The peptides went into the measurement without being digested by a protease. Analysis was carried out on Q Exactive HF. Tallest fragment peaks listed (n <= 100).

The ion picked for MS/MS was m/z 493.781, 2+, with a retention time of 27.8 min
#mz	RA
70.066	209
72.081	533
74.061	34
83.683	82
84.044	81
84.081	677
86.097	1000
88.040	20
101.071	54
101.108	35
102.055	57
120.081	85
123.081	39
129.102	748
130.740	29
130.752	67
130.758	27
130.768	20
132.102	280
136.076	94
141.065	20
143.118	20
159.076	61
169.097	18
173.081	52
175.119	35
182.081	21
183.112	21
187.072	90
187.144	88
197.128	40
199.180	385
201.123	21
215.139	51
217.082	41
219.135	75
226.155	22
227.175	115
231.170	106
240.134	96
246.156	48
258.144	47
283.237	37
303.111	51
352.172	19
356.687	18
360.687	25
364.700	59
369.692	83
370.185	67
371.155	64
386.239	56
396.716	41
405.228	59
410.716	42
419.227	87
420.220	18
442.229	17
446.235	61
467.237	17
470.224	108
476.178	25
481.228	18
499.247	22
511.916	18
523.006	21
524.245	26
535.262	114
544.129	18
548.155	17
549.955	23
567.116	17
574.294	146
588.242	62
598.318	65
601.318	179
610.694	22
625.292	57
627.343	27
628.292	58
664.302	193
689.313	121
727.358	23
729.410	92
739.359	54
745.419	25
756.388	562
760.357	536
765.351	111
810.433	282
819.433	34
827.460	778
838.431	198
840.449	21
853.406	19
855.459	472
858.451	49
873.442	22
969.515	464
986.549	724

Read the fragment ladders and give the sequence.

The precursor, m/z 493.781 with charge state 2+, has neutral mass 985.547 Da.

y ladder (C-terminus first), start = water + proton (19.018):
y1 132.102: +113.084 = L/I
y2 231.170: +99.068 = V
y ion 601.318: +370.148 = unidentified residues
y ion 729.410: +128.092 = K
y ion 858.451: +129.041 = E
Last y ion to whole peptide (MH+): 128.10 = K

b series | from N-terminus | start H+ (1.007):
b2 258.144: +257.137 = a gap (could be E + K, or R + T, in either order)
b3 386.239: +128.095 = K
b ion 627.343: +241.104 = unidentified residues
b ion 756.388: +129.045 = E
b ion 855.459: +99.071 = V
Subtract the last b ion from the whole peptide (MH+, less water): 113.09 = L/I

Reading, N- to C-terminus: KEK[gap 241.104]EVL (unresolved stretches are given as masses). L is written for L/I.

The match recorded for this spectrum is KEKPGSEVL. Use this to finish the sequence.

241.104: PGS, 241.106 by calculation
Peptide mass: 985.544 Da (calculated).

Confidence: 99%
Peaks accounted for: P immonium (70.066), V immonium (72.081), E-H2O immonium (84.044), K-NH3 immonium (84.081), L/I immonium (86.097), a1 (101.108), E immonium (102.055), y1 (132.102), y2 (231.170), b2-H2O (240.134), b2 (258.144), b7-H2O²⁺ (369.692), b7-NH3²⁺ (370.185), internal PGSE (371.155), b3 (386.239), b8-H2O²⁺ (419.227), internal PGSEV (470.224), y6 (601.318), b6 (627.343), y7 (729.410), b7-NH3 (739.359), b7 (756.388), a8 (827.460), b8-NH3 (838.431), y8-H2O (840.449), b8 (855.459), y8 (858.451), precursor (986.549)
Looks chimeric with: LLADQAEAR/2 at m/z 493.77, with y1 (175.119), b2 (227.175), y2 (246.156), y4 (446.235), y5 (574.294), y7 (760.357), y8 (873.442)